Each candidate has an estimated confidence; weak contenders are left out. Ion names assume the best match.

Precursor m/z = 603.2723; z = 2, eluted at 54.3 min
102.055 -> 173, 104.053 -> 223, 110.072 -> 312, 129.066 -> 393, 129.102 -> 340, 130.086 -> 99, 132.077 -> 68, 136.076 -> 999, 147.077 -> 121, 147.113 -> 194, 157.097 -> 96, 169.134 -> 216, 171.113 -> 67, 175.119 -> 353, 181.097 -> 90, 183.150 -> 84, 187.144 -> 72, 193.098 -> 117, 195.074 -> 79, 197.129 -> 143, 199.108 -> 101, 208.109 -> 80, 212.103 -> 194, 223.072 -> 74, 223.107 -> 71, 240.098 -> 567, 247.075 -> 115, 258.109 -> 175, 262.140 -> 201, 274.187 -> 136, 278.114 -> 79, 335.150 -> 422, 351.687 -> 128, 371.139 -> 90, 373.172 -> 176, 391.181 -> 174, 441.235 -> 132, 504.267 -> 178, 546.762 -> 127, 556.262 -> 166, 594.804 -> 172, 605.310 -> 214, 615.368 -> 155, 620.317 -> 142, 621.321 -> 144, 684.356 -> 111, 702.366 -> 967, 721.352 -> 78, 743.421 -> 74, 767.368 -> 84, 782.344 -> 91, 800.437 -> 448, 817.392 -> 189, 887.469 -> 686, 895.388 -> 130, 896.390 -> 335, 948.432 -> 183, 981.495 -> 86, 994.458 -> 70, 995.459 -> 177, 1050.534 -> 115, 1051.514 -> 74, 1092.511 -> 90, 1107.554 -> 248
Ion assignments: 147.11 [y1 +K]; 262.14 [y2 +D]; 391.18 [y3 +E]; 504.27 [y4 +L]; 605.31 [y5 +T]; 702.37 [y6 +P]; 351.69 [y6++]; 817.39 [y7 +D]; 948.43 [y8 +M]; 258.11 [b2 +EQ]; 129.10 [y1-H2O]; 130.09 [y1-NH3]; 373.17 [y3-H2O]; 684.36 [y6-H2O]; 240.10 [b2-H2O]; 371.14 [b3-H2O]; 102.06 [a1]; 441.24 [internal PTLE]; 556.26 [internal PTLED]; 104.05 [M immonium]
First choice: EQMDPTLEDK
Confidence: 0.99
Modified residues: none; Elemental formula: C49H80N12O21S; Calculated mass: 1204.5282 Da; Mass error: +1.6 ppm; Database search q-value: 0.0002; Source protein: V-type proton ATPase subunit a (DPMN_026949, A0A9D4RD15); Residues: 877-886; Order not fixed by the main ion series: E1-Q2

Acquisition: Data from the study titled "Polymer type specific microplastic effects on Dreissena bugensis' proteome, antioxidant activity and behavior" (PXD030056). Sample: Dreissena rostriformis bugensis. Sample details: material: digestive gland. Proteolysis was carried out with trypsin. Instrument for these spectra: Q Exactive HF-X.